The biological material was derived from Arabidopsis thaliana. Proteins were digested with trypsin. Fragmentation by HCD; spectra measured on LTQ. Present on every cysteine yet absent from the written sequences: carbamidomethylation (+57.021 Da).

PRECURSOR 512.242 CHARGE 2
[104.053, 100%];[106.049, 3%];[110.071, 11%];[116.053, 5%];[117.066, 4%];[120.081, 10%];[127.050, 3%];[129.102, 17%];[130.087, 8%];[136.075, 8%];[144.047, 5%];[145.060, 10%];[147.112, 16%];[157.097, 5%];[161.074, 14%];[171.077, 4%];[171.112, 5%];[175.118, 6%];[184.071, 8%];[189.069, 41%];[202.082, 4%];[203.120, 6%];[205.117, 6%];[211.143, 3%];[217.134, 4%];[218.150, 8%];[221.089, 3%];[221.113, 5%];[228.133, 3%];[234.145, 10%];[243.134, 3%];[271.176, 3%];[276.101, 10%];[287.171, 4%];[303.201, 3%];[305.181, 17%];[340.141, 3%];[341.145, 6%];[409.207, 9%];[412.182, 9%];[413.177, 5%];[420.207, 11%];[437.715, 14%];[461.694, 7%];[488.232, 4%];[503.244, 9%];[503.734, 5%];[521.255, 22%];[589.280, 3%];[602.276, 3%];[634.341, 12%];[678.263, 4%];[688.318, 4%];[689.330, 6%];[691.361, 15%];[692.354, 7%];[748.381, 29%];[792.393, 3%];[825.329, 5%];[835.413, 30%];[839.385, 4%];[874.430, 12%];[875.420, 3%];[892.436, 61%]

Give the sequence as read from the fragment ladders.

Converting the precursor at m/z 512.242 (2+) to neutral mass gives 1022.469 Da.

Here is the y series, read from the C-terminus and starting from water plus a proton (19.018):
y1 147.112: +128.094 = K
y2 234.145: +87.033 = S
y3 305.181: +71.036 = A
y4 420.207: +115.026 = D
y5 521.255: +101.048 = T
y6 634.341: +113.086 = L/I
y7 691.361: +57.020 = G
y8 748.381: +57.020 = G
y9 835.413: +87.032 = S
y10 892.436: +57.023 = G
Remaining mass between the last y ion and MH+: 131.04 = M

The b ladder begins at 1.007 (a proton) and is read from the N-terminus:
b2 189.069: +188.062 = a gap that could be G + M, or S + T
b3 276.101: +87.032 = S

matched_peptide = MGSGGLTDASK; calculated_mass = 1022.470 Da. The steps do not tell L from I, so the letters chosen there are not shown by the ladders.

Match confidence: near certain, 99%
Annotation: 104.05 immonium M; 117.07 internal GS-CO; 127.05 internal GS-H2O; 129.10 y(1)-H2O; 130.09 y(1)-NH3; 145.06 internal GS; 147.11 y(1); 161.07 a(2); 171.11 internal GL; 184.07 internal GSG-H2O; 189.07 b(2); 202.08 internal GSG; 228.13 internal GGL; 234.15 y(2); 276.10 b(3); 287.17 y(3)-H2O; 305.18 y(3); 409.21 y(9)-H2O²⁺; 420.21 y(4); 437.72 y(10)-H2O²⁺; 521.26 y(5); 634.34 y(6); 691.36 y(7); 748.38 y(8); 835.41 y(9); 874.43 y(10)-H2O; 892.44 y(10)